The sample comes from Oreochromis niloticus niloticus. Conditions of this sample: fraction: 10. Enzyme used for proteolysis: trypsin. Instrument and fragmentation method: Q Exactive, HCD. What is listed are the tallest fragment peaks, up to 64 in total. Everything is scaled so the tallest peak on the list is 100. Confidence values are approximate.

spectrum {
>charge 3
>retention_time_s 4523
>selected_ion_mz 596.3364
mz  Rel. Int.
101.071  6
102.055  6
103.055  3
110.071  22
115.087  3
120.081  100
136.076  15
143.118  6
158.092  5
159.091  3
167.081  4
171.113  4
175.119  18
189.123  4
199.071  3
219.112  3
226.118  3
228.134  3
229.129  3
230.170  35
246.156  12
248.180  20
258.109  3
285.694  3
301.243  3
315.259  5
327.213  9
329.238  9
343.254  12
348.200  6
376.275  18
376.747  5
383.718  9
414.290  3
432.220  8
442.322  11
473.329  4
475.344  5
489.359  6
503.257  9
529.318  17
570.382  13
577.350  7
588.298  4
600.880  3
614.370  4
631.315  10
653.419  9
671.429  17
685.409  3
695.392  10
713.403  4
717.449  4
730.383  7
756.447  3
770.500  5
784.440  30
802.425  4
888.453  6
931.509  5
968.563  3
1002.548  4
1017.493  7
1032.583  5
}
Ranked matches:
1) (tmt)-VIQTVESAVQAGEAR | high
Mods: a TMT 6/10/11-plex tag on the N-terminus | Calculated mass: 1785.9788 Da | Mass error: +4.8 ppm | Bonds covered: 12 of 14 | Observed mass: 1785.987 Da | Order not shown by the fragments: S7-A8, G12-E13
Ions assigned: 230.170 (tag ion) | 175.119 (y1) | 671.429 (b4) | 570.382 (b3) | 246.156 (y2) | 442.322 (b2) | 631.315 (y6) | 503.257 (y5) | 653.419 (b4-H2O) | 329.238 (b1) | 432.220 (y4) | 1017.493 (y10) | 730.383 (y7) | 888.453 (y9) | 102.055 (E immonium) | 101.071 (Q immonium) | 158.092 (y1-NH3) | 770.500 (b5) | 968.563 (b7-H2O) | 301.243 (a1) | 258.109 (AGE internal) | 229.129 (y2-NH3)